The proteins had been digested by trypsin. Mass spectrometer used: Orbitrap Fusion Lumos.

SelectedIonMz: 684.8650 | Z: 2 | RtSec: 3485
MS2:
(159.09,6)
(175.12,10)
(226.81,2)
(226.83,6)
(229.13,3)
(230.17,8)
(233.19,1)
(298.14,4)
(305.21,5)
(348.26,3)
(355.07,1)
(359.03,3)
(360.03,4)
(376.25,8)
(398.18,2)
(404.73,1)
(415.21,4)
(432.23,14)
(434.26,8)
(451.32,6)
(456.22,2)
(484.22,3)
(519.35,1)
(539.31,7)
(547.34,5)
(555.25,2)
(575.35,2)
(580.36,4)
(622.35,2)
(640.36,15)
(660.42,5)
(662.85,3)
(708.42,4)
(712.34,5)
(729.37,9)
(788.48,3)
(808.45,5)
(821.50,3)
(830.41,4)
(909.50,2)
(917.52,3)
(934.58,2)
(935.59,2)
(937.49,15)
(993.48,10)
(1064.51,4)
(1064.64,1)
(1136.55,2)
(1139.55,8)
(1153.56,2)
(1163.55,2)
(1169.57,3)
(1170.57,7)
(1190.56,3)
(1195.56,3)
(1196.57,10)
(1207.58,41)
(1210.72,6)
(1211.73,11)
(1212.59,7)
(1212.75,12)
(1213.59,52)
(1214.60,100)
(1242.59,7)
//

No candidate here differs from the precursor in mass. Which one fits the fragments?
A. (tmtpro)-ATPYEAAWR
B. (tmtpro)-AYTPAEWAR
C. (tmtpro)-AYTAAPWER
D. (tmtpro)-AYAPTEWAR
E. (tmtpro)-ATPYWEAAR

Answer: B
b and y ions matched in the spectrum: 5 for A, 10 for B, 7 for C, 8 for D and 3 for E.

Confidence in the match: confident, 99%
Ions assigned: 175.12 [y1 +R]; 432.23 [y3 +WA]; 729.37 [y6 +PAE]; 830.41 [y7 +T]; 993.48 [y8 +Y]; 376.25 [b1 +(tmtpro)-A]; 539.31 [b2 +Y]; 640.36 [b3 +T]; 808.45 [b5 +PA]; 937.49 [b6 +E]; 229.13 [y2-NH3]; 415.21 [y3-NH3]; 712.34 [y6-NH3]; 622.35 [b3-H2O]; 348.26 [a1]; 909.50 [a6]; 298.14 [PAE internal]; 484.22 [PAEW internal]; 555.25 [PAEWA internal]; 159.09 [imm(W)]; 305.21 [whole tag]